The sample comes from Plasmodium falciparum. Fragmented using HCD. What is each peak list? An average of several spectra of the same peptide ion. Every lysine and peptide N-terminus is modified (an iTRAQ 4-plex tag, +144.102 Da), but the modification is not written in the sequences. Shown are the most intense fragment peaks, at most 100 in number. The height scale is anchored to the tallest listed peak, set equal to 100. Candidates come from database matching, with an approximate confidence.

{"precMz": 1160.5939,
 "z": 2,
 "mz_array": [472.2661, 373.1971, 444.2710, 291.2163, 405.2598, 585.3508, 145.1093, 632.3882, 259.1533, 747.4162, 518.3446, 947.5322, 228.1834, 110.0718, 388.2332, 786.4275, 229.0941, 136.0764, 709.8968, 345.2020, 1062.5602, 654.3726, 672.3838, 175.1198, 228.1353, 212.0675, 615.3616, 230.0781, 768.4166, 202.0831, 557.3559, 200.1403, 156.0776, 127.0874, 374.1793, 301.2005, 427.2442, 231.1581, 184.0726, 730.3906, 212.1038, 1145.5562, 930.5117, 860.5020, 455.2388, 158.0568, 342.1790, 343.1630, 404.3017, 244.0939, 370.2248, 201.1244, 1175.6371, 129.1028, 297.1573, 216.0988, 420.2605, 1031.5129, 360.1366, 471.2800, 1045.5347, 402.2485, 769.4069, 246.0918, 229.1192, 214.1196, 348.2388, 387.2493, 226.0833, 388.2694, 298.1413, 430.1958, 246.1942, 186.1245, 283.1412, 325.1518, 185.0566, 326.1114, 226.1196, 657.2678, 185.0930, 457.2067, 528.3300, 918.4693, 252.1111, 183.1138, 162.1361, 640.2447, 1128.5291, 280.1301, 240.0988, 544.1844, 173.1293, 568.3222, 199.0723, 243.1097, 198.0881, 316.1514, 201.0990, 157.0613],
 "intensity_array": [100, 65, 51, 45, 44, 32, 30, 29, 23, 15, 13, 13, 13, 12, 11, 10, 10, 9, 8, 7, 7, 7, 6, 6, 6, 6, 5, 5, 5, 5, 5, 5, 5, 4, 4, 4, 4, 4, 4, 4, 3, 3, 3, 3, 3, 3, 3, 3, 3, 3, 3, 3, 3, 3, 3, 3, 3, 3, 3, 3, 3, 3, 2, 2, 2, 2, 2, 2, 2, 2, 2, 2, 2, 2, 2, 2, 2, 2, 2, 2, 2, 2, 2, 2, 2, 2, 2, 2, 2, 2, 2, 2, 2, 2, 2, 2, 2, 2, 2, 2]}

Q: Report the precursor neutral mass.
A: 2319.173 Da, obtained as 2 × (m/z − 1.00728).

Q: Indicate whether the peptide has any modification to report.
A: No, none to report.

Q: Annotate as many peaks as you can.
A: 472.2661 b(3)+; 373.1971 b(2)+; 444.2710 a(3)+; 291.2163 y(1)+; 405.2598 y(2)+; 585.3508 b(4)+; 145.1093 cleaved tag; 632.3882 y(4)+; 259.1533 b(1)+; 747.4162 y(5)+; 518.3446 y(3)+; 947.5322 y(7)+; 388.2332 y(2)-NH3+; 786.4275 b(6)+; 229.0941 int NN; 345.2020 a(2)+; 1062.5602 y(8)+; 654.3726 b(5)-H2O+; 672.3838 b(5)+; 228.1353 int NI; 615.3616 y(4)-NH3+; 230.0781 int DN; 768.4166 b(6)-H2O+; 202.0831 int SN; 557.3559 a(4)+; 200.1403 int NI-CO; 231.1581 a(1)+; 184.0726 int SN-H2O; 730.3906 y(5)-NH3+; 1145.5562 b(9)+; 930.5117 y(7)-NH3+; 860.5020 y(6)+; 455.2388 b(3)-NH3+; 342.1790 int NNI; 343.1630 int NID; 201.1244 int IS; 1175.6371 y(9)+; 1031.5129 b(8)+; 360.1366 int NMN; 1045.5347 y(8)-NH3+; 769.4069 b(6)-NH3+; 246.0918 int NM; 229.1192 int ID; 214.1196 int NV; 387.2493 y(2)-H2O+; 298.1413 int IDS-H2O; 430.1958 int NIDS; 186.1245 int NV-CO; 457.2067 int NNID; 183.1138 int IS-H2O; 1128.5291 b(9)-NH3+; 173.1293 int IS-CO; 568.3222 b(4)-NH3+; 316.1514 int IDS; 201.0990 int NN-CO

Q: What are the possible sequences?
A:
1. NNVISNMNNIDSIDNINK, probability 0.99

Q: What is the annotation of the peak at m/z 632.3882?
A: For m/z 632.3882, the assignment is y(4)+: the last 4 residues (NINK), charge 1+.